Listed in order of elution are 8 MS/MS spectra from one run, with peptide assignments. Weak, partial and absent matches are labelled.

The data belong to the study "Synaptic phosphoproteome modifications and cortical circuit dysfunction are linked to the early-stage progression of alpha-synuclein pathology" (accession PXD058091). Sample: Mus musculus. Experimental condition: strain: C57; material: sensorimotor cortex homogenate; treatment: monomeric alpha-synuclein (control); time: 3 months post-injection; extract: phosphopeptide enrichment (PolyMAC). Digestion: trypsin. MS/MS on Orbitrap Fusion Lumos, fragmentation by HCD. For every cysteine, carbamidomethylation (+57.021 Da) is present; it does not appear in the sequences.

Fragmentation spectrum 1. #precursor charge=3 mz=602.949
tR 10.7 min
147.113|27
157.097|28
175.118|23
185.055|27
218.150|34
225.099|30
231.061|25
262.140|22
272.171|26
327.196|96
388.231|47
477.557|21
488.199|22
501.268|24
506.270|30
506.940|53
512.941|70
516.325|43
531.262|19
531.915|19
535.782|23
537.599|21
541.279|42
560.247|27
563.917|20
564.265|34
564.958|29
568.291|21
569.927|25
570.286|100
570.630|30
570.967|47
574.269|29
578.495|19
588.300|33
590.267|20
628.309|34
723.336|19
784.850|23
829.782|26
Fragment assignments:
- 147.113: y1 +K
- 218.150: y2 +A
- 501.268: y5 +PGE
- 588.300: y6 +S
- 535.782: y11²⁺
- 570.286: parent-H3PO4³⁺
Possible identities:
#1 S(ph)PGEAKSPGEAKSPGEAK (more likely than not, 80%)
#2 SPGEAKS(ph)PGEAKSPGEAK (less likely, 5%)
Same sequence; the site is what is uncertain.

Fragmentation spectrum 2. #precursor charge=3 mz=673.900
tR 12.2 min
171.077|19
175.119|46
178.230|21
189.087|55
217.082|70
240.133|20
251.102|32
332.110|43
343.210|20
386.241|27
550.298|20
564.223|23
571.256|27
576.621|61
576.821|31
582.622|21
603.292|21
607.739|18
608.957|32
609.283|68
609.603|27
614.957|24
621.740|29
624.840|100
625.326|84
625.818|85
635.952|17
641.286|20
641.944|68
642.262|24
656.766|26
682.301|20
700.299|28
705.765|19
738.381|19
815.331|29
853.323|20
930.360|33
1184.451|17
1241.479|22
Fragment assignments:
- 175.119: y1 +R
- 571.256: y5
- 700.299: y6 +E
- 815.331: y7 +D
- 930.360: y8 +D
- 217.082: b2 +SE
- 332.110: b3 +D
- 682.301: y6-H2O
- 564.223: y10-H3PO4²⁺
- 1184.451: y11-H3PO4
- 1241.479: y12-H3PO4
- 656.766: y13-H3PO4²⁺
- 853.323: y16-H3PO4²⁺
- 189.087: a2
Possible identities:
#1 SEDYDAGGS(ph)QDDEGSHDR (almost certain, 99%)
PTMs: phosphorylation on S9; Molecular formula: C74H107N24O41P

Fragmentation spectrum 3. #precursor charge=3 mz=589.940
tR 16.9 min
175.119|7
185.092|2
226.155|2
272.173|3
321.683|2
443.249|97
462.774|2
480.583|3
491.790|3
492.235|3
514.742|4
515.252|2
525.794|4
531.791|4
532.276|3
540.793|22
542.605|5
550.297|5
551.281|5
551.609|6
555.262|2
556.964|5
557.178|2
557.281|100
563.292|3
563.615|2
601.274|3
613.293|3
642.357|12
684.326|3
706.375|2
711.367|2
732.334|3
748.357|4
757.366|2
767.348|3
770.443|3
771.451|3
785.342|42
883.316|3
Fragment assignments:
- 175.119: y1 +R
- 642.357: y5
- 321.683: y5²⁺
- 443.249: y7²⁺ +SR
- 550.297: y9²⁺ +VD
- 883.316: b7
- 785.342: b7-H3PO4
- 514.742: b9-H3PO4²⁺
- 684.326: b12-H3PO4²⁺
- 748.357: b13-H3PO4²⁺
- 557.281: parent-H3PO4³⁺
Possible identities:
#1 TES(ph)RDVDSRPEIQR (about even, 55%)
#2 T(ph)ESRDVDSRPEIQR (less likely, 35%)
Same sequence; the site is what is uncertain.

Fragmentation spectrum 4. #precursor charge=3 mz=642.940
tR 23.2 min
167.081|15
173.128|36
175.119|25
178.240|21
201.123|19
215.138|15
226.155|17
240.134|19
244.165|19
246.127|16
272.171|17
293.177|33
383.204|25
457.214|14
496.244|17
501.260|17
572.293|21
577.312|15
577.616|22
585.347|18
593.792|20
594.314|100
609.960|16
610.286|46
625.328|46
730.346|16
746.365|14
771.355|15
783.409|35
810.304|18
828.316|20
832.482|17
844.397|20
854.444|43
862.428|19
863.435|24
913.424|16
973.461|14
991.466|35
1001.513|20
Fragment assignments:
- 175.119: y1 +R
- 585.347: y6
- 293.177: y6²⁺
- 828.316: b8
- 783.409: y8-H3PO4
- 854.444: y9-H3PO4
- 1001.513: y10-H3PO4
- 501.260: y10-H3PO4²⁺
- 594.314: y12-H3PO4²⁺
- 730.346: b8-H3PO4
- 810.304: b8-H2O
- 610.286: parent-H3PO4³⁺
Possible identities:
#1 KDSGS(ph)SSVFAES(ph)PGGKAR (about even, 40%)
#2 KDSGSS(ph)SVFAES(ph)PGGKAR (less likely, 30%)
#3 KDS(ph)GSSSVFAES(ph)PGGKAR (less likely, 15%)
Same sequence; the site is what is uncertain.

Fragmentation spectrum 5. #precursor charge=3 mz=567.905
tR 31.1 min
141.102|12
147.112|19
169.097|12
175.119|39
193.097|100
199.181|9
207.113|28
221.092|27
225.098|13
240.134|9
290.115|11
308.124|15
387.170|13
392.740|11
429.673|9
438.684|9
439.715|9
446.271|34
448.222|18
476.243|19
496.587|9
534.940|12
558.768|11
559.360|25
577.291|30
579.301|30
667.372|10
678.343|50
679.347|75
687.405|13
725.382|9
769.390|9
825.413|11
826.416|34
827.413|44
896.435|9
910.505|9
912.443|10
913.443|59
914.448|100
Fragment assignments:
- 175.119: y1 +R
- 446.271: y4 +TLG
- 559.360: y5 +L
- 687.405: y7 +GA
- 392.740: y8²⁺ +P
- 476.243: y9²⁺ +S(ph)
Possible identities:
#1 GSHS(ph)QSSS(ph)PGALTLGR (less likely, 25%)
#2 GS(ph)HSQSSS(ph)PGALTLGR (less likely, 15%)
#3 GSHSQS(ph)SS(ph)PGALTLGR (less likely, 15%)
#4 GSHSQSS(ph)S(ph)PGALTLGR (less likely, 10%)
Same sequence; the site is what is uncertain.
Likely also present: GYSFTTTAER (2+), giving b2 221.092, b3 308.124, y5 577.291, y6 678.343, y7 825.413, y8 912.443

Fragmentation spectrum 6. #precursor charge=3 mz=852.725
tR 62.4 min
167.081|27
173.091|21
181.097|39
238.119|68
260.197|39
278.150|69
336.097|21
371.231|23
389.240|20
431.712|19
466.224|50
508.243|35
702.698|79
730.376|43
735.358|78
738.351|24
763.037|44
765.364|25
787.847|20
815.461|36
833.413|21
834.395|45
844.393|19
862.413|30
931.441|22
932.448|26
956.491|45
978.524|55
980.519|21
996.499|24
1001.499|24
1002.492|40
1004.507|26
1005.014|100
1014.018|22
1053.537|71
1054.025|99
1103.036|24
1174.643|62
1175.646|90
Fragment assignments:
- 260.197: y2 +LK
- 389.240: y3 +E
- 815.461: y7
- 978.524: y8 +Y
- 1174.643: y10 +PV
- 173.091: b2 +AT
- 371.231: y3-H2O
- 1004.507: y18-H3PO4²⁺
- 336.097: b3-H2O
- 1175.646: y10+i
Possible identities:
#1 ATT(ph)PPNQGRPDS(ph)PVYANLQELK (highly likely, 85%)
PTMs: phosphorylation on T3 and phosphorylation on S12; Molecular formula: C104H168N30O41P2

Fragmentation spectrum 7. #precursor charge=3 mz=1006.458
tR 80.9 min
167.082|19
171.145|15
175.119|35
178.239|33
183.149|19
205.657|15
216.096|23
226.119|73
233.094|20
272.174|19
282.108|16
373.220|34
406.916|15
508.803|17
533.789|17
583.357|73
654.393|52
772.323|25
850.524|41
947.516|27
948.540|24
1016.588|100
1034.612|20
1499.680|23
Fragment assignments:
- 175.119: y1 +R
- 373.220: y3 +PT
- 583.357: y5 +PL
- 654.393: y6 +A
- 772.323: b7
- 1016.588: y10-H3PO4
- 508.803: y10-H3PO4²⁺
- 233.094: a2
- 216.096: QS internal
- 226.119: PQ internal
Possible identities:
#1 EMAPQSQPQEELEMGSMPS(ph)PVAPLPTR (highly likely, 90%)
PTMs: phosphorylation on S19; Molecular formula: C124H202N33O46PS3

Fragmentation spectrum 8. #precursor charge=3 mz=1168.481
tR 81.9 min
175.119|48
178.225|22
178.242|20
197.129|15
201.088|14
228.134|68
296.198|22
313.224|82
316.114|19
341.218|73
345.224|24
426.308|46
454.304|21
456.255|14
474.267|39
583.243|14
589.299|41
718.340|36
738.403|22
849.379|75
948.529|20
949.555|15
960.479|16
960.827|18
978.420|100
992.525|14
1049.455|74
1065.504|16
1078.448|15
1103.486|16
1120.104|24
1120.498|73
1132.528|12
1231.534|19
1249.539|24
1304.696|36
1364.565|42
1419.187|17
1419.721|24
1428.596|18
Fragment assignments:
- 175.119: y1 +R
- 345.224: y3 +AV
- 474.267: y4 +E
- 589.299: y5 +D
- 718.340: y6 +E
- 849.379: y7 +M
- 978.420: y8 +E
- 1049.455: y9 +A
- 1120.498: y10 +A
- 1249.539: y11 +E
- 1364.565: y12 +D
- 228.134: b3 +LGG
- 341.218: b4 +L
- 454.304: b5 +L
- 456.255: y4-H2O
- 1231.534: y11-H2O
- 313.224: a4
- 426.308: a5
- 201.088: EA internal
- 316.114: DEA internal
Possible identities:
#1 LGGLLPAGGENGPEAT(ph)DVS(ph)DEDEAAEMEDEAVR (highly likely, 90%)
PTMs: phosphorylation on T16 and phosphorylation on S19; Molecular formula: C136H217N37O65P2S; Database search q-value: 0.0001